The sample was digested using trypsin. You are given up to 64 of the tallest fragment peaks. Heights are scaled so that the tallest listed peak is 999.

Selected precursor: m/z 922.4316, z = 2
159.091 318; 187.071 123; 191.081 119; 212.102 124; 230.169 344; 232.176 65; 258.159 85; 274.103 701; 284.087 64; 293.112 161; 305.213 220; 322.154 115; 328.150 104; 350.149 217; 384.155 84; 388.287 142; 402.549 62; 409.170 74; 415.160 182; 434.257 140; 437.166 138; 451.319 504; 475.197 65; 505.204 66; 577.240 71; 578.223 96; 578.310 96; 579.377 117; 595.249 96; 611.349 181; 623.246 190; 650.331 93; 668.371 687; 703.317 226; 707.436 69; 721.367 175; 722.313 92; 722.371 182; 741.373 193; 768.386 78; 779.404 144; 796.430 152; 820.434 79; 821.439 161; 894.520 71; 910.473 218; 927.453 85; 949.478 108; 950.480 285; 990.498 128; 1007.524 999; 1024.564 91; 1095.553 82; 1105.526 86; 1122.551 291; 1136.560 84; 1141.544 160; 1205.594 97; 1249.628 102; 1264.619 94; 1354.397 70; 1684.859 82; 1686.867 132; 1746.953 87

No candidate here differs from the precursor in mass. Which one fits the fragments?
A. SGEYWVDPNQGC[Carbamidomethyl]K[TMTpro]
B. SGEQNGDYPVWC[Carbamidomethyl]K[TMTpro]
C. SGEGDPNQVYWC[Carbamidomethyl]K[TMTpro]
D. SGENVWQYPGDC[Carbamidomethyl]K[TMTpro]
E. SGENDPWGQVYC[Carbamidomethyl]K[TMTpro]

Answer: A (SGEYWVDPNQGC[Carbamidomethyl]K[TMTpro]). b and y ions that find a matching peak: 11 for A, 3 for B, 3 for C, 3 for D and 3 for E.

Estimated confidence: secure
Interpreted peaks: 451.32 = y1, 611.35 = y2, 668.37 = y3, 796.43 = y4, 910.47 = y5, 1007.52 = y6, 1122.55 = y7, 274.10 = b3, 437.17 = b4, 623.25 = b5, 722.31 = b6, 779.40 = y4-NH3, 990.50 = y6-NH3, 1105.53 = y7-NH3, 409.17 = a4, 595.25 = a5, 187.07 = int(GE), 212.10 = int(PN), 293.11 = int(EY), 322.15 = int(YW-CO), 350.15 = int(YW), 159.09 = immonium W, 305.21 = cleaved tag